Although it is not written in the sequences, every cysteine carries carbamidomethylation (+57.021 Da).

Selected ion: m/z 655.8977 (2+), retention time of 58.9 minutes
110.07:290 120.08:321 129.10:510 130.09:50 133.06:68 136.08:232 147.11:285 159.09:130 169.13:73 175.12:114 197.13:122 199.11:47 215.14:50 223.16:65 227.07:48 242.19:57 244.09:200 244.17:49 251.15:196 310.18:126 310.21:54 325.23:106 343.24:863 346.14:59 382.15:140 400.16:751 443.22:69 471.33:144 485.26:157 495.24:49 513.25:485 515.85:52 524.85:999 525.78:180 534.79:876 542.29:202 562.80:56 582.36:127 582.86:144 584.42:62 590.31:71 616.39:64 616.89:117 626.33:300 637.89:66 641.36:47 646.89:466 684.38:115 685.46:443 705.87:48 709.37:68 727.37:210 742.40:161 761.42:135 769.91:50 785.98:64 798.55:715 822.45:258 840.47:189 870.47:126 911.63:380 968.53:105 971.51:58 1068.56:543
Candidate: FDHLLTLKPVK [0.99]
Mods: none; Theoretical neutral mass: 1309.7758 Da; Precursor error: +3.8 ppm; Backbone bonds with an ion: 9 of 10; Order taken from the database: P9-V10
Fragment ions: 147.11 (y1) | 343.24 (y3) | 471.33 (y4) | 584.42 (y5) | 685.46 (y6) | 798.55 (y7) | 911.63 (y8) | 524.85 (y9²⁺) | 582.36 (y10²⁺) | 400.16 (b3) | 513.25 (b4) | 626.33 (b5) | 727.37 (b6) | 840.47 (b7) | 129.10 (y1-H2O) | 130.09 (y1-NH3) | 325.23 (y3-H2O) | 515.85 (y9-H2O²⁺) | 382.15 (b3-H2O) | 495.24 (b4-H2O) | 709.37 (b6-H2O) | 822.45 (b7-H2O) | 485.26 (a4) | 646.89 (parent-H2O²⁺) | 169.13 (int PV-CO) | 197.13 (int PV) | 215.14 (int LT) | 223.16 (int HL-CO) | 242.19 (int LK) | 251.15 (int HL) | 110.07 (Imm-H) | 120.08 (Imm-F)
Looks chimeric with: DQPTQTVVMHR, charge 2, m/z 656.33; its peaks: 175.12 (y1) | 244.09 (b2) | 443.22 (y3) | 542.29 (y4) | 742.40 (y6) | 870.47 (y7) | 971.51 (y8) | 1068.56 (y9)

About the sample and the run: The sample was prepared from Homo sapiens. How were the ions fragmented? By HCD.